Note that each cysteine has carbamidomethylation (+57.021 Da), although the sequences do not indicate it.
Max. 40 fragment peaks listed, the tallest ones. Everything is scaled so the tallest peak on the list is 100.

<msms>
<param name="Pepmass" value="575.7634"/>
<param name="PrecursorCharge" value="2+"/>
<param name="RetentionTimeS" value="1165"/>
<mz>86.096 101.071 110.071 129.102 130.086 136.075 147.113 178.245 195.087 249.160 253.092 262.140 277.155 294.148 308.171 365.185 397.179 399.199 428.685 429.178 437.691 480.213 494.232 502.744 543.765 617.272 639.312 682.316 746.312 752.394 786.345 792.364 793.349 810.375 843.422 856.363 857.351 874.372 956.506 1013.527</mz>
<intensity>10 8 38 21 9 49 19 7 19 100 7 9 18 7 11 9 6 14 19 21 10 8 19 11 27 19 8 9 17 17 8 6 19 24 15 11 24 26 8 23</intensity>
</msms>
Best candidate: YIQEHDAM(ox)K
ID confidence: 99%
Mods: oxidation on M8
Molecular formula: C49H75N13O17S
Precursor mass error: -0.2 ppm
Bond coverage: 8 of 8
Protein: Alanine--tRNA ligase (alaS, A0AAD1BIR5)
Organism: Prevotella intermedia
Measured neutral mass: 1149.512 Da
Peak annotations: 86.10 (L/I immonium), 101.07 (Q immonium), 110.07 (H immonium), 129.10 (y1-H2O), 130.09 (y1-NH3), 136.08 (Y immonium), 147.11 (y1), 249.16 (a2), 253.09 (int. HD), 277.16 (b2), 294.15 (y2), 365.19 (y3), 428.69 (y7-H2O^2), 429.18 (y7-NH3^2), 437.69 (y7^2), 480.21 (y4), 494.23 (y8^2), 543.77 (prec-CH4SO^2), 617.27 (y5), 682.32 (y6-CH4SO), 746.31 (y6), 786.35 (b6), 810.38 (y7-CH4SO), 856.36 (y7-H2O), 857.35 (y7-NH3), 874.37 (y7)
Likely interfering peptide: HGITTEIHDK (2+), giving 195.09 (b2), 262.14 (y2), 308.17 (b3), 399.20 (y3), 639.31 (b6), 752.39 (b7), 843.42 (y7), 956.51 (y8), 1013.53 (y9)

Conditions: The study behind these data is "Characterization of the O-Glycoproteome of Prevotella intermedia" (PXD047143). The sample analysed here came from Prevotella intermedia ATCC 25611 = DSM 20706. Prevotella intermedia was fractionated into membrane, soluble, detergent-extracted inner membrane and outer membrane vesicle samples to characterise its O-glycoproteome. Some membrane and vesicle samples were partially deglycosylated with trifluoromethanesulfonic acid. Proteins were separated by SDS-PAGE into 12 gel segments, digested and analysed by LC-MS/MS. Sample details: strain: ATCC 25611. The protease here was trypsin. Mass spectrometer used: Orbitrap Fusion Lumos.